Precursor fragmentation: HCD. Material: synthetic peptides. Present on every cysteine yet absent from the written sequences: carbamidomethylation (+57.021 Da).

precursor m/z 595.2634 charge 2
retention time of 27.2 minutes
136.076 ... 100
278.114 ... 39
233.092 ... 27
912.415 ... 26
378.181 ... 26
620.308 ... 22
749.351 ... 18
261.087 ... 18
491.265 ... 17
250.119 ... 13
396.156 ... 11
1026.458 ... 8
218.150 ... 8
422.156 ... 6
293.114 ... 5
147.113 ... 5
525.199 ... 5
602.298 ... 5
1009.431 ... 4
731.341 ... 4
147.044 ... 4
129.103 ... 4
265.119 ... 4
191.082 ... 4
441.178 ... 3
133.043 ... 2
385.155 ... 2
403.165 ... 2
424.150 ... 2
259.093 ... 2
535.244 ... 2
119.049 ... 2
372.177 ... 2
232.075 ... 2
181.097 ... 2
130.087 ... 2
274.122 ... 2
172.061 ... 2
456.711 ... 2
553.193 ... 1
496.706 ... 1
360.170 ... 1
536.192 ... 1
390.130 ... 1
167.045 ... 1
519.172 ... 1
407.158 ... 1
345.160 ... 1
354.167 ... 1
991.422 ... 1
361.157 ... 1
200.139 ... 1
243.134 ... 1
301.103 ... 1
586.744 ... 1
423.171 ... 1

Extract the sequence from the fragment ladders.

The precursor appears at m/z 595.2634 with charge 2+; its neutral mass is 1188.512 Da.

Start at 19.018 (water plus a proton) and follow the y series from the C-terminus:
y1 147.113: +128.095 = K
y2 218.150: +71.037 = A
y3 378.181: +160.031 = C(+57.02)
y4 491.265: +113.084 = L/I
y5 620.308: +129.043 = E
y6 749.351: +129.043 = E
y7 912.415: +163.064 = Y
y8 1026.458: +114.043 = N
Going from the last y ion to the whole peptide (MH+): 163.06 = Y

b ladder (N-terminus first), start = proton (1.007):
b2 278.114: +277.107 = possibly N + Y
b3 441.178: +163.064 = Y

Matched to YNYEELCAK, 1188.512 Da calc. Note that the steps do not separate L from I.

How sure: 0.99
Ion assignments: 129.103 is y1-H2O+, 130.087 is y1-NH3+, 133.043 is Imm-C(cam), 136.076 is Imm-Y, 147.113 is y1+, 200.139 is y2-H2O+, 218.150 is y2+, 232.075 is internal-CA, 243.134 is internal-EL, 250.119 is a2+, 259.093 is internal-EE, 261.087 is b2-NH3+, 265.119 is internal-YE-CO, 274.122 is internal-LC, 278.114 is b2+, 293.114 is internal-YE, 345.160 is internal-LCA, 354.167 is internal-EEL-H2O, 360.170 is y3-H2O+, 361.157 is y3-NH3+, 372.177 is internal-EEL, 378.181 is y3+, 385.155 is internal-ELC-H2O, 403.165 is internal-ELC, 407.158 is internal-NYE, 422.156 is internal-YEE, 423.171 is b3-H2O+, 424.150 is b3-NH3+, 441.178 is b3+, 456.711 is y7++, 491.265 is y4+, 535.244 is internal-YEEL, 553.193 is b4-NH3+, 602.298 is y5-H2O+, 620.308 is y5+, 731.341 is y6-H2O+, 749.351 is y6+, 912.415 is y7+, 1009.431 is y8-NH3+, 1026.458 is y8+